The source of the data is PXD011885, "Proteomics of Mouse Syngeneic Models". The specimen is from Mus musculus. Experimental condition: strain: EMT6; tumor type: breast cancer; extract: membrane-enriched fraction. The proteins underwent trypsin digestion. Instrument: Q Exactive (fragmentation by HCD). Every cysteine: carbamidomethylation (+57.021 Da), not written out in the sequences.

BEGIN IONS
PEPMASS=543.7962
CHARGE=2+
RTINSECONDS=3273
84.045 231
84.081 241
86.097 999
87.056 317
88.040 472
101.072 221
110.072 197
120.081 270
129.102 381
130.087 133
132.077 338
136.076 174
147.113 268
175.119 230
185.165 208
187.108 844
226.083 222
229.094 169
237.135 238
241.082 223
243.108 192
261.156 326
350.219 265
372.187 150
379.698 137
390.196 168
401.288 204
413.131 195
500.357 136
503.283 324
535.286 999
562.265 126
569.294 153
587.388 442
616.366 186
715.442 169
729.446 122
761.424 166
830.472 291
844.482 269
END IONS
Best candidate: NQDLILENK
Match confidence: 99%
Monoisotopic mass: 1085.5717 Da
Precursor error: +5.7 ppm
Bond coverage: 7 of 8
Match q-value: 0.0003
Protein's organism: Mus musculus
Observed mass: 1085.578 Da
Order not fixed by the main ion series: N1-Q2
Matched peaks: 84.045 (imm. E-H2O); 84.081 (imm. K-NH3); 86.097 (imm. L/I); 87.056 (a1); 88.040 (imm. D); 101.072 (imm. Q); 129.102 (y1-H2O); 130.087 (y1-NH3); 147.113 (y1); 226.083 (b2-NH3); 243.108 (b2); 261.156 (y2); 372.187 (y3-H2O); 390.196 (y3); 503.283 (y4); 535.286 (parent-NH3^2+); 616.366 (y5); 729.446 (y6); 844.482 (y7)